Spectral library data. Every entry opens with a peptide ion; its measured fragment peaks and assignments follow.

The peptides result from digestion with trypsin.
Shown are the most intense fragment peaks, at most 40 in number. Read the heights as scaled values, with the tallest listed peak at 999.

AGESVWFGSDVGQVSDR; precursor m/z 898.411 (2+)
	mz=1796.749 int=102
	mz=1793.819 int=999
	mz=1777.831 int=89
	mz=1352.621 int=53 <y12>
	mz=1166.544 int=88 <y11>
	mz=1166.523 int=48
	mz=1021.577 int=34
	mz=1019.473 int=158 <y10>
	mz=962.462 int=31 <y9>
	mz=962.438 int=33
	mz=875.425 int=27 <y8>
	mz=850.404 int=26
	mz=845.902 int=61
	mz=787.352 int=27
	mz=782.879 int=47
	mz=777.357 int=85 <b7>
	mz=769.856 int=25 <y14++>
	mz=760.392 int=52 <y7>
	mz=759.355 int=30 <b7-H2O>
	mz=677.826 int=24
	mz=661.320 int=132 <y6>
	mz=654.308 int=37
	mz=630.282 int=139 <b6>
	mz=613.280 int=47
	mz=605.290 int=32
	mz=602.290 int=44 <a6>
	mz=591.284 int=32
	mz=476.240 int=36 <y4>
	mz=470.243 int=23
	mz=453.248 int=28
	mz=444.208 int=34 <b5>
	mz=444.195 int=35
	mz=426.192 int=83 <b5-H2O>
	mz=416.207 int=50
	mz=408.185 int=26
	mz=398.195 int=31
	mz=377.173 int=41 <y3>
	mz=373.168 int=23 <int. GESV>
	mz=327.202 int=34
	mz=327.126 int=44 <b4-H2O>
Posterior probability: 0.99

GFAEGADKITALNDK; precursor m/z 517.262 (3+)
	mz=1345.683 int=999 <y13>
	mz=1309.669 int=117
	mz=1309.631 int=101
	mz=1274.645 int=507 <y12>
	mz=1256.634 int=360 <y12-H2O>
	mz=1145.606 int=649 <y11>
	mz=902.532 int=57
	mz=774.428 int=184 <y7>
	mz=685.342 int=46
	mz=673.866 int=108
	mz=673.345 int=762 <y13++>
	mz=671.329 int=51
	mz=664.831 int=77 <y13-NH3++>
	mz=664.341 int=69 <y13-H2O++>
	mz=661.350 int=257 <y6>
	mz=646.254 int=47
	mz=643.335 int=97 <y6-H2O>
	mz=637.856 int=47
	mz=618.328 int=84
	mz=616.241 int=46
	mz=596.297 int=67
	mz=572.269 int=62
	mz=565.303 int=49
	mz=564.803 int=47
	mz=560.299 int=201 <y5>
	mz=556.310 int=50
	mz=544.790 int=65 <y10++>
	mz=511.590 int=86 <precursor-NH3+++>
	mz=505.551 int=50
	mz=489.258 int=60 <y4>
	mz=478.491 int=62
	mz=474.584 int=46
	mz=444.175 int=76
	mz=443.887 int=45
	mz=443.226 int=76
	mz=442.270 int=96
	mz=372.195 int=80
	mz=262.129 int=73
	mz=244.125 int=73 <y2-H2O>
	mz=209.088 int=51
Posterior probability: 0.99

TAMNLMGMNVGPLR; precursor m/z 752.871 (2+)
	mz=1504.733 int=480 <precursor>
	mz=1488.720 int=220
	mz=1486.714 int=237
	mz=1332.645 int=216 <y12>
	mz=1315.615 int=63 <y12-NH3>
	mz=1201.615 int=82 <y11>
	mz=1087.567 int=139 <y10>
	mz=976.480 int=101
	mz=974.485 int=578 <y9>
	mz=903.532 int=58
	mz=843.445 int=999 <y8>
	mz=786.418 int=201 <y7>
	mz=719.318 int=49 <b7>
	mz=702.290 int=51 <b7-NH3>
	mz=672.857 int=47
	mz=662.288 int=103 <b6>
	mz=655.384 int=361 <y6>
	mz=645.269 int=105 <b6-NH3>
	mz=634.301 int=50 <a6>
	mz=629.342 int=502
	mz=627.256 int=51
	mz=586.300 int=73
	mz=555.279 int=64
	mz=541.340 int=113 <y5>
	mz=531.255 int=354 <b5>
	mz=514.228 int=175 <b5-NH3>
	mz=513.246 int=102 <b5-H2O>
	mz=503.258 int=131 <a5>
	mz=486.231 int=80
	mz=468.226 int=83
	mz=458.199 int=58
	mz=442.272 int=332 <y4>
	mz=418.168 int=233 <b4>
	mz=401.146 int=46 <b4-NH3>
	mz=400.215 int=96
	mz=386.249 int=55
	mz=385.251 int=100 <y3>
	mz=359.171 int=150 <int. MNL>
	mz=355.159 int=47
	mz=304.126 int=54 <b3>
Posterior probability: 0.99